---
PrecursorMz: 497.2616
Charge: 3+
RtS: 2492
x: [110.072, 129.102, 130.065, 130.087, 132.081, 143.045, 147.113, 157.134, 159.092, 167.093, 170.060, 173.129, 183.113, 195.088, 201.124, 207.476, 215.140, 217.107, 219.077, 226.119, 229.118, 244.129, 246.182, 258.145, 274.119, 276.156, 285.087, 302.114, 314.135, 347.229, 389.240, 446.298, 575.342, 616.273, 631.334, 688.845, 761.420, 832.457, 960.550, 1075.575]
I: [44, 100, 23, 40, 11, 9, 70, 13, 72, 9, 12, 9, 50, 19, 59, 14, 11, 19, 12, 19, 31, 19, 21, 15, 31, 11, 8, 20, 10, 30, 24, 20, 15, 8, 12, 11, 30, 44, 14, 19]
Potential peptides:
* LDWDKAWEVTVK, 99%
Modifications: none
Molecular formula: C70H104N16O20
Calculated mass: 1488.7613 Da
Matched intensity: 66%
Bonds covered: 11 of 11
Protein: Glycogen phosphorylase, muscle form (PYGM, P00489)
Taxon: Oryctolagus cuniculus
Observed mass: 1488.763 Da
Assigned peaks:
129.102	y1-H2O+
130.087	y1-NH3+
147.113	y1+
159.092	immonium W
201.124	a2+
215.140	y4-NH3++
229.118	b2+
244.129	internal DK
246.182	y2+
274.119	internal DW-CO
302.114	internal DW
347.229	y3+
446.298	y4+
575.342	y5+
631.334	y10++
688.845	y11++
761.420	y6+
832.457	y7+
960.550	y8+
1075.575	y9+

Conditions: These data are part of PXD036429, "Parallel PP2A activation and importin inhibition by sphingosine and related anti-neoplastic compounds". The sample comes from Mus musculus. The sample: material: recombinant PPP2R1A protein; treatment: 893-diazirine UV crosslinking; dose: 10 µM probe. Enzyme: trypsin. Instrument: Q Exactive HF (fragmentation by HCD).